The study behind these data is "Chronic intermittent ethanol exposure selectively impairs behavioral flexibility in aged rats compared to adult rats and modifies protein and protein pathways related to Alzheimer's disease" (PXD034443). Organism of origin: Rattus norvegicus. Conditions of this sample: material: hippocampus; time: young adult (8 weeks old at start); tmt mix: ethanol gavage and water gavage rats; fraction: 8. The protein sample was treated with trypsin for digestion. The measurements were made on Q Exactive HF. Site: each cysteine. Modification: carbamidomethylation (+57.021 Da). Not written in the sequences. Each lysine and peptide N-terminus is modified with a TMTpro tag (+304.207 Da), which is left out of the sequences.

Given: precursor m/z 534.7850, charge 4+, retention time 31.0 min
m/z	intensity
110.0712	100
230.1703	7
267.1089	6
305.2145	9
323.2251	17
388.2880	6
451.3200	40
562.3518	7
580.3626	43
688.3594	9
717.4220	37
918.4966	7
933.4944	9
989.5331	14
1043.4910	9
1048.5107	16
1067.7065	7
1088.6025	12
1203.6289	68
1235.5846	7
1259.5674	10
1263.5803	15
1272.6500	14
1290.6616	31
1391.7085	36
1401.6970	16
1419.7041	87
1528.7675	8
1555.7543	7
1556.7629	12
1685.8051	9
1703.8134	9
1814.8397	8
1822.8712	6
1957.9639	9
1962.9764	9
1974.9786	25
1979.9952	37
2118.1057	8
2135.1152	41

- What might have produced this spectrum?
  DREVNAVDSEHEK, probability 99%

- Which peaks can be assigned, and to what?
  {"imm H": 110.07, "b(10)": 1419.70, "b(8)": 1203.63, "y(2)": 580.36, "y(1)": 451.32, "y(3)": 717.42, "a(10)": 1391.71, "b(9)": 1290.66, "b(10)-H2O": 1401.70, "b(6)": 989.53, "b(9)-H2O": 1272.65, "b(7)": 1088.60, "b(11)": 1556.76, "b(12)": 1685.81, "y(5)": 933.49, "cleaved tag": 305.21, "b(3)-NH3": 688.36, "a(11)": 1528.77, "y(2)-H2O": 562.35, "b(5)": 918.50, "int EH": 267.11}

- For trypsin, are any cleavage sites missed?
  1 (after R2).

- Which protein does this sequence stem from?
  Insulin-degrading enzyme (Ide, P35559), residues 180 to 192.

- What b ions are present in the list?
  b5, b6, b7, b8, b9, b10, b11 and b12.